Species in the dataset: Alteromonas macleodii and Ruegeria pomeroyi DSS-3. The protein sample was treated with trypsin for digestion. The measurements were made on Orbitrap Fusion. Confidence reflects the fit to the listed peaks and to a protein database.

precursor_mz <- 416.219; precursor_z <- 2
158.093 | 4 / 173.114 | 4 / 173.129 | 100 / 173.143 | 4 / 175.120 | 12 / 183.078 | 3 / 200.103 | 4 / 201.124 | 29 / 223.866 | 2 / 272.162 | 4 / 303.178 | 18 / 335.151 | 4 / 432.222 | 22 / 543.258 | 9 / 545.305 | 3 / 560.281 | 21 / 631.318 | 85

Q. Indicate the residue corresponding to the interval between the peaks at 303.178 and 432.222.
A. Peak-to-peak difference 129.044; matches glutamate (E), residue mass 129.043.

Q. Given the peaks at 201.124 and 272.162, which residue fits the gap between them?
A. Here the gap is 71.038, a match for alanine (A) with its residue mass of 71.037.

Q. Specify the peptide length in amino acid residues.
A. 8 residues.

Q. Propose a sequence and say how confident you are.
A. SLAQEGAR (99%)

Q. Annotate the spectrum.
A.
* 173.129 = a(2)
* 631.318 = y(6)
* 201.124 = b(2)
* 432.222 = y(4)
* 560.281 = y(5)
* 303.178 = y(3)
* 175.120 = y(1)
* 543.258 = y(5)-NH3
* 200.103 = int AQ
* 272.162 = b(3)
* 158.093 = y(1)-NH3

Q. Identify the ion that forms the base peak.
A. For m/z 173.129, the assignment is a(2): the first 2 residues (SL), charge 1+, minus CO.